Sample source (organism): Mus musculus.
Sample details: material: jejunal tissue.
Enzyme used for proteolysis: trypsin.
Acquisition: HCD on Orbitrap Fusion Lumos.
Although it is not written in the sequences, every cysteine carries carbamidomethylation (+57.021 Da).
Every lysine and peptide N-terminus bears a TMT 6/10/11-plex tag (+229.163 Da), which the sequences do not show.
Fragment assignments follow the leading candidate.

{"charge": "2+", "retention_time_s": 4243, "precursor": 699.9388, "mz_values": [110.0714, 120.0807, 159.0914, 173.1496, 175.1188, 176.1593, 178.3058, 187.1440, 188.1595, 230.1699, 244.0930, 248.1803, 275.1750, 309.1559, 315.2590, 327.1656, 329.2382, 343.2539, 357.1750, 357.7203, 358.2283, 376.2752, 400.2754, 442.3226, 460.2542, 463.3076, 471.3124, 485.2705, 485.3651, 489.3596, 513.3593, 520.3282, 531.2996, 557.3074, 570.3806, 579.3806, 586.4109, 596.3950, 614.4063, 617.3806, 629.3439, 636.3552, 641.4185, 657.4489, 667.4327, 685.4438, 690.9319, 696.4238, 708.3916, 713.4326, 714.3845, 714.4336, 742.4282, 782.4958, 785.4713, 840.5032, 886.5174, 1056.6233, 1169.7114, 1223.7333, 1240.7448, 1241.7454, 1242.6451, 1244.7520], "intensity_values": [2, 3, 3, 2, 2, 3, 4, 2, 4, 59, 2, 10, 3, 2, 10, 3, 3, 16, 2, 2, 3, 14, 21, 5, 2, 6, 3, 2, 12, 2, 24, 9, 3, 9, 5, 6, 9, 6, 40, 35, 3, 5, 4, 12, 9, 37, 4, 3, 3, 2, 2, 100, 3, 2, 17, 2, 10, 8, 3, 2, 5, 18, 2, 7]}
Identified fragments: y1 376.2752 | y2 463.3076 | y3 520.3282 | y4 617.3806 | y5 714.4336 | y5++ 357.7203 | y6 785.4713 | y7 886.5174 | y9 1056.6233 | b1 343.2539 | b2 400.2754 | b3 513.3593 | b4 614.4063 | b5 685.4438 | b6 782.4958 | y5-H2O 696.4238 | b4-H2O 596.3950 | b5-H2O 667.4327 | a1 315.2590 | a3 485.3651 | a4 586.4109 | a5 657.4489 | precursor-H2O++ 690.9319 | whole tag 230.1699
Proposed peptide: LGLTAPPGSK
Conf.: very strong, 99%
Modified residues: only the fixed ones
Calculated monoisotopic mass: 1397.8648 Da
Bonds covered: 9 of 9
Taxon: Mus musculus
Stretches of unproven order: none